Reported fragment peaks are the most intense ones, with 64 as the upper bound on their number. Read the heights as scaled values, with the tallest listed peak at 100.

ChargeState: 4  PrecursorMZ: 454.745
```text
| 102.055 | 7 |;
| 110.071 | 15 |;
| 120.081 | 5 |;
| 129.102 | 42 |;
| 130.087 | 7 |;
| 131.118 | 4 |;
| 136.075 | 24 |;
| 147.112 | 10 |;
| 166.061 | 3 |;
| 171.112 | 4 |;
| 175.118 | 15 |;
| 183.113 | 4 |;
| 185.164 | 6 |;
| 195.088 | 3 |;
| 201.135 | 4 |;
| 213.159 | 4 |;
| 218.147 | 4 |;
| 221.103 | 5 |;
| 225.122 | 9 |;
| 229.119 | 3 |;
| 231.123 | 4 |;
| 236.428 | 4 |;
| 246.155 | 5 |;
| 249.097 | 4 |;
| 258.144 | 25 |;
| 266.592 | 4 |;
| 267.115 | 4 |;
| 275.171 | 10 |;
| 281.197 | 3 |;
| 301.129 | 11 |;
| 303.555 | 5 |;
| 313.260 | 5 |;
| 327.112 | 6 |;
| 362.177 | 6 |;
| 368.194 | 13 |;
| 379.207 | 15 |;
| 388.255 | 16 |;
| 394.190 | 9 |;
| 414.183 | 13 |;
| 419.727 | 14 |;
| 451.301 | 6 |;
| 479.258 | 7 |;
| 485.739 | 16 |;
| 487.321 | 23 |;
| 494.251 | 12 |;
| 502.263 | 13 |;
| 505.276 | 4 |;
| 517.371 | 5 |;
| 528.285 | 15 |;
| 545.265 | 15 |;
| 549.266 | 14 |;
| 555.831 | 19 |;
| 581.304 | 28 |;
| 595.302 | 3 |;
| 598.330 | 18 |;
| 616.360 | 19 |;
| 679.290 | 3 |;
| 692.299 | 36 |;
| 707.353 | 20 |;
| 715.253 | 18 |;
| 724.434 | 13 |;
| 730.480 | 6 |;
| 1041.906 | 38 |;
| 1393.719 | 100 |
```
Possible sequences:
* LQHTTKQEYAEVIQK (99%)
Theoretical neutral mass: 1814.9527 Da
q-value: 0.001
Taxon: Chlamydomonas reinhardtii
Neutral mass: 1814.951 Da
Residues the ladder does not order: L1-H3, K6-A10
Fragment assignments: 102.06 [immonium E] | 110.07 [immonium H] | 129.10 [y1-H2O] | 130.09 [y1-NH3] | 136.08 [immonium Y] | 147.11 [y1] | 225.12 [b2-NH3] | 258.14 [y2-NH3] | 275.17 [y2] | 362.18 [b3-NH3] | 379.21 [b3] | 388.26 [y3] | 487.32 [y4] | 549.27 [internal KQEY] | 581.30 [b5] | 616.36 [y5]

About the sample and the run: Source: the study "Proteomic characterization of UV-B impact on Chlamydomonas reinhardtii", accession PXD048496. The sample was obtained from Chlamydomonas reinhardtii. The study examines how UV-B exposure changes the proteome of the green alga Chlamydomonas reinhardtii, with attention to photoprotection and light-harvesting complex proteins. Cells were exposed to UV-B or kept under a UV-B-blocking filter, both under dim white light, for 16 h, in three biological replicates each. The sample: material: cells, membrane-enriched pellet; treatment: UV-B; time: 16 h; medium: High Salt Medium. Digestion protease: trypsin. These spectra were measured on Q Exactive HF.